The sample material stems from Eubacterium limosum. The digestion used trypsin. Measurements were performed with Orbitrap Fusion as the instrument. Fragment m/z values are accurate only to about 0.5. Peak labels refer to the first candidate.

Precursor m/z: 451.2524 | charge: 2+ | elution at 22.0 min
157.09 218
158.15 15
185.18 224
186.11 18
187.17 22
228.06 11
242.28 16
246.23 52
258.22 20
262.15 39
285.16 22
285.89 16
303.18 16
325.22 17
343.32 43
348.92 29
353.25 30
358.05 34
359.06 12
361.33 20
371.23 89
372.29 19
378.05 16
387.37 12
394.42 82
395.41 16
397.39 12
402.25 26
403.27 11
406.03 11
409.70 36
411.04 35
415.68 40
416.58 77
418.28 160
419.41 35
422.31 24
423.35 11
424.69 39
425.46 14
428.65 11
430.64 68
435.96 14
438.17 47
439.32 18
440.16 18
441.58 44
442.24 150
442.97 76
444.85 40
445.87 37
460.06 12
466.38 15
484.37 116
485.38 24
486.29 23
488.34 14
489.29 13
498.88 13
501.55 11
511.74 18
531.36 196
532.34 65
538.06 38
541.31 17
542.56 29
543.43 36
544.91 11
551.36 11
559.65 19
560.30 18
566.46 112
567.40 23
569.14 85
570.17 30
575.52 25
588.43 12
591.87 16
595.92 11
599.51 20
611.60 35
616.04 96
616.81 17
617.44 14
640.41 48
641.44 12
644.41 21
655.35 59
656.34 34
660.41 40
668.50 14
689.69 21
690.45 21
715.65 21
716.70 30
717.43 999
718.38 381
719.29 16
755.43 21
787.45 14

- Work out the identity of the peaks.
  y2 = 246.23, y5 = 531.36, y6 = 660.41, y7 = 717.43, b2 = 185.18, b4 = 371.23, b5 = 486.29, b8 = 755.43, b4-H2O = 353.25, a2 = 157.09, precursor-H2O²⁺ = 442.24, b4+i = 372.29, y5+i = 532.34, y7+i = 718.38

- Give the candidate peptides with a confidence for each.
  AIGEDLGVK (confident)